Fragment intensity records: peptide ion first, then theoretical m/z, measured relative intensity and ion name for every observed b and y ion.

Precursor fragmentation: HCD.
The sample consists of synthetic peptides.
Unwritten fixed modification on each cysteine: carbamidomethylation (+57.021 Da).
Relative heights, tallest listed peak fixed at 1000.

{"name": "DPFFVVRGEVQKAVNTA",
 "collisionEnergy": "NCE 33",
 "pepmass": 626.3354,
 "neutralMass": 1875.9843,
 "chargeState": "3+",
 "mzs": [191.103,213.087,305.146,360.155,404.214,480.261,507.224,524.267,586.823,603.346,606.292,636.357,637.830,685.891,701.878,731.405,737.396,759.425,786.930,830.473,832.960,843.952,881.486,1016.537,1047.526,1146.594,1274.653],
 "intensities": [247,796,118,602,32,43,140,43,86,86,54,290,21,753,21,65,86,1000,43,43,591,21,21,21,21,21,43],
 "ann": ["y2","b2","y3","b3","y4","y9²⁺","b4","b9²⁺","y11²⁺","y6","b5","y12²⁺","b11²⁺","y13²⁺","b12²⁺","y7","b13²⁺","y14²⁺","b14²⁺","y8","y15²⁺","b15²⁺","y16²⁺","y10","b9","b10","b11"]}

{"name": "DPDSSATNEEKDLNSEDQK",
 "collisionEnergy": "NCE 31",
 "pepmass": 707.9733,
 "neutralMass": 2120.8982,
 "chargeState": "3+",
 "mzs": [147.113,213.087,275.171,328.114,390.198,415.146,538.765,573.215,603.286,606.273,720.316,724.829,775.352,810.871,833.400,854.387,897.903,948.427,955.417,1076.522],
 "intensities": [250,670,410,680,150,210,50,70,70,70,300,210,450,560,80,710,1000,380,810,190],
 "ann": ["y1","b2","y2","b3","y3","b4","y9²⁺","b6","y10²⁺","y5","y6","y12²⁺","y13²⁺","y14²⁺","y7","y15²⁺","y16²⁺","y8","y17²⁺","y9"]}

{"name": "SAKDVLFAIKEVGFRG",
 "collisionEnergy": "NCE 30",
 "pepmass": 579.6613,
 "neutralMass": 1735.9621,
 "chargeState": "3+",
 "mzs": [159.076,287.171,379.209,381.213,396.722,402.198,416.732,436.230,453.264,473.274,488.782,501.267,535.299,562.317,601.843,614.351,618.859,651.377,664.341,668.393,725.906,761.419,789.954,792.436,832.456,905.520,945.540,976.557,1123.626],
 "intensities": [156,62,62,47,391,156,109,469,156,62,78,94,516,266,172,219,172,78,1000,250,922,188,562,625,469,219,172,156,62],
 "ann": ["b2","b3","y3","b7²⁺","y7²⁺","b4","b8²⁺","y4","y8²⁺","b9²⁺","y9²⁺","b5","y5","y10²⁺","b11²⁺","b6","y11²⁺","b12²⁺","y6","y12²⁺","y13²⁺","b7","y14²⁺","y7","b8","y8","b9","y9","y10"]}

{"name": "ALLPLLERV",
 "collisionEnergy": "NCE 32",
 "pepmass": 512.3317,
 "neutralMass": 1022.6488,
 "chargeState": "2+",
 "mzs": [185.128,274.187,298.213,363.729,403.230,420.271,516.314,629.398,726.451,839.535],
 "intensities": [360,20,40,520,40,70,200,160,1000,100],
 "ann": ["b2","y2","b3","y6²⁺","y3","y7²⁺","y4","y5","y6","y7"]}

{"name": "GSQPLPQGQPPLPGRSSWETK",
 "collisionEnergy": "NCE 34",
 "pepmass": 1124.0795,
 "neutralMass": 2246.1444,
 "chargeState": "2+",
 "mzs": [147.113,248.160,273.119,370.172,483.256,563.282,580.309,650.314,677.859,737.346,741.889,765.389,770.399,882.955,893.448,939.497,950.469,988.023,1047.522,1160.606,1200.637,1257.659,1354.711,1482.770,1539.791,1667.850,1764.903,1877.987,1975.040],
 "intensities": [20,80,120,230,70,30,20,30,110,20,10,30,20,300,80,20,10,90,350,10,20,140,1000,50,150,30,340,30,30],
 "ann": ["y1","y2","b3","b4","b5","y4","b6","y5","y12²⁺","y6","y13²⁺","b8","y14²⁺","y16²⁺","y7","y17²⁺","y8","y18²⁺","y9","y10","b12","y11","y12","y13","y14","y15","y16","y17","y18"]}

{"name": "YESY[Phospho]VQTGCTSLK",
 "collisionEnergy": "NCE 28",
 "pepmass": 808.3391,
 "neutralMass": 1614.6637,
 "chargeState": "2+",
 "mzs": [147.113,260.197,293.113,347.229,380.145,448.277,608.307,623.175,662.286,665.329,722.243,766.376,850.302,894.435,993.503,1236.533,1323.565],
 "intensities": [170,30,680,160,180,60,120,180,240,710,190,910,40,1000,830,290,990],
 "ann": ["y1","y2","b2","y3","b3","y4","y5","b4","y11²⁺","y6","b5","y7","b6","y8","y9","y10","y11"]}